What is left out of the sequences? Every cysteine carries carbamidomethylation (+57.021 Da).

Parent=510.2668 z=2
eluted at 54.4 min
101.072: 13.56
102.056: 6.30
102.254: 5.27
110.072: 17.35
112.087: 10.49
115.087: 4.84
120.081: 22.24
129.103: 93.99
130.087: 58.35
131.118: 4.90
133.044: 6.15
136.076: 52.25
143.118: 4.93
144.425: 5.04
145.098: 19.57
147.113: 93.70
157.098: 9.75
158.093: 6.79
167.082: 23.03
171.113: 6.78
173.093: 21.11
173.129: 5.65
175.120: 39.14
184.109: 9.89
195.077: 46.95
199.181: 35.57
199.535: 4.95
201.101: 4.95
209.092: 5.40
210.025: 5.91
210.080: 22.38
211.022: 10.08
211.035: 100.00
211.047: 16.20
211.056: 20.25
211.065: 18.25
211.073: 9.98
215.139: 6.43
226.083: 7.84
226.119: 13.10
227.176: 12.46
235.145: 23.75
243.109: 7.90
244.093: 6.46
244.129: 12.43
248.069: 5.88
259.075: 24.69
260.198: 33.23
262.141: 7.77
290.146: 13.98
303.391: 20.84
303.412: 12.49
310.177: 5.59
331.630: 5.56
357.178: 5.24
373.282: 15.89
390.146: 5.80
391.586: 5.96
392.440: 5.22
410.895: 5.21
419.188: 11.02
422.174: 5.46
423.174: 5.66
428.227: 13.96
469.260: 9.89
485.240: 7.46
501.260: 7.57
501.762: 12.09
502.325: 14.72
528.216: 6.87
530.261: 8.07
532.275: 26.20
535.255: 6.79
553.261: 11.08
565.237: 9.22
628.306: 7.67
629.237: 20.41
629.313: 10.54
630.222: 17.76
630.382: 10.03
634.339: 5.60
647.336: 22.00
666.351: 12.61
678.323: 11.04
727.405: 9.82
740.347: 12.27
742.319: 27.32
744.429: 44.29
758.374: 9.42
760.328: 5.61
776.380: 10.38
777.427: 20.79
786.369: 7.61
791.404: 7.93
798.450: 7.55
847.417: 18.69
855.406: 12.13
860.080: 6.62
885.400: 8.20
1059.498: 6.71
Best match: QM[Oxidation]NQELIK
Confidence in the match: 99%
Next best: -
Chemical formula: C42H74N12O15S | Monoisotopic mass: 1018.5117 Da | Precursor mass error: +7.2 ppm | Cleavages seen: 6 of 7 | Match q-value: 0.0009 | Protein: D.melanogaster coding region cloned by GAL4 enhancer trap line (Chchd3, Q24269) | Residues: 106-113 | Protein's organism: Drosophila melanogaster | Observed mass: 1018.519 Da | Stretches of unproven order: Q1-M2
Peak identities:
y1-H2O: 129.103
y1: 147.113
y1-NH3: 130.087
y6: 744.429
y2: 260.198
b6-H2O: 742.319
b2-NH3: 259.075
b5-H2O: 629.237
b5-NH3: 630.222
y3: 373.282
y4: 502.325
a1: 101.072
b7-H2O: 855.406
y5: 630.382
y6-NH3: 727.405
prec-H2O 2+: 501.260
int. NQEL: 485.240
Imm-E: 102.056
b3: 390.146
b6: 760.328

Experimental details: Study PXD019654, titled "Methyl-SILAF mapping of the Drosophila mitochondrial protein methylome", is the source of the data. The sample comes from Drosophila melanogaster. The digestion used trypsin. Fragmented using HCD.